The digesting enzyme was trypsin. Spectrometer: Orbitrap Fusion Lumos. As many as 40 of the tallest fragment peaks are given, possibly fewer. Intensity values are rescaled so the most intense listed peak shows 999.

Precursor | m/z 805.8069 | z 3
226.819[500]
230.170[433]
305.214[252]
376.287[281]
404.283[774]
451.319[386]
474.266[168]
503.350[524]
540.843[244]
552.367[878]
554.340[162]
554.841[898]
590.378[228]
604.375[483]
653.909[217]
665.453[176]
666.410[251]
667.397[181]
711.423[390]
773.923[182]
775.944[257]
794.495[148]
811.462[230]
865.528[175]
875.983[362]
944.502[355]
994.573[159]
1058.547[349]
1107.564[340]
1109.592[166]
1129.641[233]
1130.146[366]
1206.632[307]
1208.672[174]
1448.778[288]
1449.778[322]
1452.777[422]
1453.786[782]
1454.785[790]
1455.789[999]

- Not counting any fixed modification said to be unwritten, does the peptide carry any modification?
  Yes, as follows: a TMTpro tag on the N-terminus, a TMTpro tag on K1 and a TMTpro tag on K13.

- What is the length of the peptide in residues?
  Number of residues: 13.

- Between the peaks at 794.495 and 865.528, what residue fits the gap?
  The spacing comes out at 71.033. That corresponds to alanine (A), residue mass 71.037.

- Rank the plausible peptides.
  (+304.21)-K(+304.21)AYHVVDEAELTK(+304.21)
Probability: 99%
Other contenders: none

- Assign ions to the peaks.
  b4(2+)	554.841
y2	552.367
b5(2+)	604.375
b7(2+)	711.423
y1	451.319
b10(2+)	875.983
b8(2+)	775.944
cleaved tag	305.214
b9(2+)	811.462
b6(2+)	653.909
y3	665.453
y5	865.528
y8	1208.672
y7	1109.592
y6	994.573
y4	794.495
Likely interfering peptide: (+304.21)-VVYGGYDTK(+304.21), charge 2, m/z 805.46; its peaks: b2 503.350, b3 666.410, y3 667.397, y6 944.502, b7 1058.547, y7 1107.564, y8 1206.632